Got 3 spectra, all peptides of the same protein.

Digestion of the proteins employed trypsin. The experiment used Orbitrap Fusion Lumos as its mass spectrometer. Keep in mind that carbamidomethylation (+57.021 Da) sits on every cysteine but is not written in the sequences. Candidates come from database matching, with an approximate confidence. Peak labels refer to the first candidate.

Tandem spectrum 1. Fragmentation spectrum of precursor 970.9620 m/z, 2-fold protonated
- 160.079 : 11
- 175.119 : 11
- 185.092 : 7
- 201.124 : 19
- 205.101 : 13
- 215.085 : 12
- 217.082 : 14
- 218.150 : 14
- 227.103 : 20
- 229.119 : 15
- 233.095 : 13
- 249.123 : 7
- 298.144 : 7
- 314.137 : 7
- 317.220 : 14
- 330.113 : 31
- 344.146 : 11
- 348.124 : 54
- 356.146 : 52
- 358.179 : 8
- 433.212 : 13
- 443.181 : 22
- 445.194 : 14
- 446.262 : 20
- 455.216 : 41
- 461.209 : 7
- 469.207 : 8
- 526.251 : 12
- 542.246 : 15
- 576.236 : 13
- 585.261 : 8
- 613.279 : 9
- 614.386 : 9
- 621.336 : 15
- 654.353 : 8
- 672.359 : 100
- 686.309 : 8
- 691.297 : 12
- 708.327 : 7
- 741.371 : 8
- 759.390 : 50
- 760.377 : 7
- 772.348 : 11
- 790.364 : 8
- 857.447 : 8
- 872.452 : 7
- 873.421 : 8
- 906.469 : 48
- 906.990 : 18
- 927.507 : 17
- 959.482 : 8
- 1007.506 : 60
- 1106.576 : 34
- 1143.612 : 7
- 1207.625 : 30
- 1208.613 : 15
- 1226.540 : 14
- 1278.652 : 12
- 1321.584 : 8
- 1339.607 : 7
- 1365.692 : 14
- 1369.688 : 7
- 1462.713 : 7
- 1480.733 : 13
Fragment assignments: 218.150 -> y2, 317.220 -> y3, 446.262 -> y4, 672.359 -> y6, 759.390 -> y7, 1007.506 -> y9, 1106.576 -> y10, 1207.625 -> y11, 1278.652 -> y12, 1365.692 -> y13, 1480.733 -> y14, 233.095 -> b2, 348.124 -> b3, 461.209 -> b4, 576.236 -> b5, 201.124 -> y2-NH3, 654.353 -> y6-H2O, 1462.713 -> y14-H2O, 215.085 -> b2-H2O, 330.113 -> b3-H2O, 205.101 -> a2, 433.212 -> a4, 185.092 -> int. SP, 217.082 -> int. TD, 227.103 -> int. PE, 229.119 -> int. DL, 249.123 -> int. TF, 314.137 -> int. SPE, 344.146 -> int. DLD, 356.146 -> int. PEE, 443.181 -> int. SPEE, 445.194 -> int. TDLD, 455.216 -> int. PEEV, 526.251 -> int. PEEVA
Peptide: MTDLDSATVTFSPEEVAK, firm

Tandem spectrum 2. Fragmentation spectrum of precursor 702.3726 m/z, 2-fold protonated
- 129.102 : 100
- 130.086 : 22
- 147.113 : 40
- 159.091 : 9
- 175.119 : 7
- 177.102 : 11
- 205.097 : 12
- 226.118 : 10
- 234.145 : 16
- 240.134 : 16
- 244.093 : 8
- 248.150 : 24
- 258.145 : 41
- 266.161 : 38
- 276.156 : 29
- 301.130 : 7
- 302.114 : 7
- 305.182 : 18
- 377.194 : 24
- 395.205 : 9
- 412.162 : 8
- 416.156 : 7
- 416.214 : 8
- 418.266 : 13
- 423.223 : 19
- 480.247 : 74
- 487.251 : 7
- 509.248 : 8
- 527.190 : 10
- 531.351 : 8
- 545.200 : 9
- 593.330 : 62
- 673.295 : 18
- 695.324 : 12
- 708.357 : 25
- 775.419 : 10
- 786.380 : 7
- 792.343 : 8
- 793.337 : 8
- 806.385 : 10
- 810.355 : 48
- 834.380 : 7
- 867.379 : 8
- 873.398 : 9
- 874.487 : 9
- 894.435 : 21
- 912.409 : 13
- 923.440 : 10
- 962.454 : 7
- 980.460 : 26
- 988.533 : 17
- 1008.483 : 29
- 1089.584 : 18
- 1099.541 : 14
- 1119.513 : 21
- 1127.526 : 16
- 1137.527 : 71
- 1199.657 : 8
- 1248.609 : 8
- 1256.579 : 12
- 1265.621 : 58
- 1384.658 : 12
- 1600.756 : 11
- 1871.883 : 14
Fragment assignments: 147.113 -> y1, 234.145 -> y2, 305.182 -> y3, 418.266 -> y4, 531.351 -> y5, 775.419 -> y7, 874.487 -> y8, 988.533 -> y9, 1089.584 -> y10, 416.214 -> b4, 873.398 -> b8, 129.102 -> y1-H2O, 130.086 -> y1-NH3, 1199.657 -> y11-H2O
Peptide: ADKTNVEDILASK, firm
Probably co-isolated: HKENWDIGFEK [z=2] - 266.161 -> b2, 276.156 -> y2, 395.205 -> b3, 423.223 -> y3, 480.247 -> y4, 509.248 -> b4, 593.330 -> y5, 695.324 -> b5, 708.357 -> y6, 810.355 -> b6, 894.435 -> y7, 923.440 -> b7, 980.460 -> b8, 1008.483 -> y8, 1127.526 -> b9, 1137.527 -> y9, 1265.621 -> y10

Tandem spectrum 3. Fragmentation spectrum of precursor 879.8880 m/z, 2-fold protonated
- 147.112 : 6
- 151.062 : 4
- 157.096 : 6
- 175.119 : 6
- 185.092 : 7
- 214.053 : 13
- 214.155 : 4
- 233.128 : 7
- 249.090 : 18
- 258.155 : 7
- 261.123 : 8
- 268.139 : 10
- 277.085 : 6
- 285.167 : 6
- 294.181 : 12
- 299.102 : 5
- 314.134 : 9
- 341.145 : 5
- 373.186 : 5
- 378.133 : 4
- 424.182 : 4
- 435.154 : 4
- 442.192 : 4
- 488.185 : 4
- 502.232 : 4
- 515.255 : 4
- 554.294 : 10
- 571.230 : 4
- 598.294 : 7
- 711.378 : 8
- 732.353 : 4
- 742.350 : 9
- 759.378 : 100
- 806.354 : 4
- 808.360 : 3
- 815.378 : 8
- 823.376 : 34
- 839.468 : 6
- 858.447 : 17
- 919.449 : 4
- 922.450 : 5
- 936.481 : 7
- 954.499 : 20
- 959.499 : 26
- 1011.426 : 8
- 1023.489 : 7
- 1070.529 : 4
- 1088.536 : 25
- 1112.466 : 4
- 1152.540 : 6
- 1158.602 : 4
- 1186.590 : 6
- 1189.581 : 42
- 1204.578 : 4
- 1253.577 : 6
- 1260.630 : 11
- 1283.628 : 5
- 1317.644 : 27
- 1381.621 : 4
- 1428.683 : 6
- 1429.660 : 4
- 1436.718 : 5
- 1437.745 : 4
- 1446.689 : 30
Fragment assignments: 175.119 -> y1, 823.376 -> y6, 922.450 -> y7, 1023.489 -> y8, 1152.540 -> y9, 1253.577 -> y10, 1381.621 -> y12, 249.090 -> b2, 378.133 -> b3, 435.154 -> b4, 258.155 -> y2-CH4SO, 515.255 -> y4-CH4SO, 759.378 -> y6-CH4SO, 806.354 -> y6-NH3, 858.447 -> y7-CH4SO, 959.499 -> y8-CH4SO, 1088.536 -> y9-CH4SO, 1189.581 -> y10-CH4SO, 1317.644 -> y12-CH4SO, 1446.689 -> y13-CH4SO, 185.092 -> b2-CH4SO, 314.134 -> b3-CH4SO, 442.192 -> b5-CH4SO, 488.185 -> b5-H2O
Peptide: TM(+15.99)EGATETVPFQEM(+15.99)R, firm

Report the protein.
DUF4795 domain-containing protein (g.27942, A0A1B6GVF0, Cuerna arida).

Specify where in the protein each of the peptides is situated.
MTDLDSATVTFSPEEVAK (38-55), TMEGATETVPFQEMR (116-130), ADKTNVEDILASK (294-306).

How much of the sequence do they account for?
covered=46; length=329 residues; coverage=14%